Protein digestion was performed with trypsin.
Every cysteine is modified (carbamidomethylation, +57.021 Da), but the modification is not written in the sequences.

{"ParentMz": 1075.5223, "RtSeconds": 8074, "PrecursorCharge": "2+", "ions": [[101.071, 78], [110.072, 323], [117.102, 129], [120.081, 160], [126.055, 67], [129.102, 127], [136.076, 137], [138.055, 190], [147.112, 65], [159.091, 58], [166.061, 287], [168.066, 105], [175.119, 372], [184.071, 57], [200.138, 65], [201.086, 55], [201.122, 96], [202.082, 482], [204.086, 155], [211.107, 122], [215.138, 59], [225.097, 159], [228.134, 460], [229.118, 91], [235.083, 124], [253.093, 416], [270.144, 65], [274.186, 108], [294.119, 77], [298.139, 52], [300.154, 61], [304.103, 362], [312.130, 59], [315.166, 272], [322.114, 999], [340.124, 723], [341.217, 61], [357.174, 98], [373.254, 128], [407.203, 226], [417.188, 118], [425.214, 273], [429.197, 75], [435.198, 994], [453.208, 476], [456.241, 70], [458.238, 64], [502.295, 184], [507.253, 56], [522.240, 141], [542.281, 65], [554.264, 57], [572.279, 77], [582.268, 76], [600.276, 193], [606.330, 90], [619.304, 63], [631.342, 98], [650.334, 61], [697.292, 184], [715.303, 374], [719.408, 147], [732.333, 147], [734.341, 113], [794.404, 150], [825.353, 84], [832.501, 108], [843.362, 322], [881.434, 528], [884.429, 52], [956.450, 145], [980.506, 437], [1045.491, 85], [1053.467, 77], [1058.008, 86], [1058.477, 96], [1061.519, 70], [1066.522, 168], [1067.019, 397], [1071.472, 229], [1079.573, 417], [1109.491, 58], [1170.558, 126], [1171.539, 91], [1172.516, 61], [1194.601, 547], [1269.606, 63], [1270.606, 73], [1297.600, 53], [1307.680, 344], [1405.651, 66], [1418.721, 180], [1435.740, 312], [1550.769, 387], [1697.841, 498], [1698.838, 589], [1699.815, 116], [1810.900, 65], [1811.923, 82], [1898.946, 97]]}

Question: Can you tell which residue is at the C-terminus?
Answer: Arginine (R)

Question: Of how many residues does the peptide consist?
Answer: 18 amino acid residues.

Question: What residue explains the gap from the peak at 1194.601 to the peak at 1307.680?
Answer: The spacing of 113.079 matches leucine or isoleucine (L/I), whose residue mass is 113.084.

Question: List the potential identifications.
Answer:
1. [Formyl]-HSSIFDQLDVVSYEEVVR 90%

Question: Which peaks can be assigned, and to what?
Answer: 322.114 [b3-H2O] | 435.198 [b4-H2O] | 340.124 [b3] | 1698.838 [y14 iso1] | 1194.601 [y10] | 881.434 [y7] | 1697.841 [y14] | 453.208 [b4] | 980.506 [y8] | 1079.573 [y9] | 253.093 [b2] | 1067.019 [prec-NH3 2+] | 1550.769 [y13] | 715.303 [b6] | 175.119 [y1] | 1307.680 [y11] | 110.072 [imm H] | 843.362 [b7] | 1435.740 [y12] | 166.061 [b1] | 425.214 [a4] | 1071.472 [b9] | 600.276 [b5] | 502.295 [y4] | 697.292 [b6-H2O] | 1418.721 [y12-NH3] | 1066.522 [prec-H2O 2+] | 120.081 [imm F] | 225.097 [a2] | 794.404 [y6] | 956.450 [b8] | 136.076 [imm Y] | 373.254 [y3] | 235.083 [b2-H2O] | 274.186 [y2] | 357.174 [DQL internal] | 631.342 [y5] | 201.122 [SI internal] | 229.118 [LD internal] | 825.353 [b7-H2O] | 101.071 [imm Q] | 1053.467 [b9-H2O] | 572.279 [a5] | 582.268 [b5-H2O] | 1270.606 [b11 iso1] | 456.241 [QLDV internal] | 1810.900 [y15] | 1269.606 [b11] | 312.130 [a3]

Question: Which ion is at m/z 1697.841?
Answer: m/z 1697.841 is y14: the last 14 residues (FDQLDVVSYEEVVR), charge 1+.

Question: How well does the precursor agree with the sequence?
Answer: We calculate m/z 1075.5237, so the error is -1.3 ppm.